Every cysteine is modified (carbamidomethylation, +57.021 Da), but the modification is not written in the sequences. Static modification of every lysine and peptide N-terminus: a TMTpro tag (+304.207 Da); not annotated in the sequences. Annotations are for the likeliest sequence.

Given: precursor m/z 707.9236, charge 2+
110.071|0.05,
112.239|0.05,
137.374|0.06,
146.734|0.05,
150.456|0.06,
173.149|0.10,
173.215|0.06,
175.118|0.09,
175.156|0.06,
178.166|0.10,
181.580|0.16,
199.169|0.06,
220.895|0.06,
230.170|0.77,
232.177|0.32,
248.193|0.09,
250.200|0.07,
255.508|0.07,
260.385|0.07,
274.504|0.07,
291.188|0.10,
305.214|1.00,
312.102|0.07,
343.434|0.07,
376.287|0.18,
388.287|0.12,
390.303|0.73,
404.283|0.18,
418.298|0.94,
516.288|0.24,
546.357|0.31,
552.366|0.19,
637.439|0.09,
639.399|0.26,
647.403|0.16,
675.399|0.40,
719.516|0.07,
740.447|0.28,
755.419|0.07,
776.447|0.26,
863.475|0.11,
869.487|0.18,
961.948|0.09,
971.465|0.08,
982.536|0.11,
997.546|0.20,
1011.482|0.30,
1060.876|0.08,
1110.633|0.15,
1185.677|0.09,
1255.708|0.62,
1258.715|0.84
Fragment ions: 552.366 = y2; 639.399 = y3; 740.447 = y4; 869.487 = y5; 997.546 = y6; 418.298 = b1; 546.357 = b2; 675.399 = b3; 776.447 = b4; 863.475 = b5; 390.303 = a1; 647.403 = a3; 305.214 = whole tag
Call: LQETSTK (0.99)
Modifications: only the fixed ones | Molecular formula: C49[13C]14H109N11[15N]4O20 | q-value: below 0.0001 | Observed mass: 1413.833 Da

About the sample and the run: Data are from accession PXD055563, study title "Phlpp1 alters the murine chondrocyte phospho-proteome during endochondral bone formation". The sample analysed here came from Mus musculus. Conditions of this sample: material: chondrocytes; extract: total protein (unenriched); fraction: 05. Protein digestion was performed with trypsin. MS/MS acquired on Orbitrap Fusion Lumos.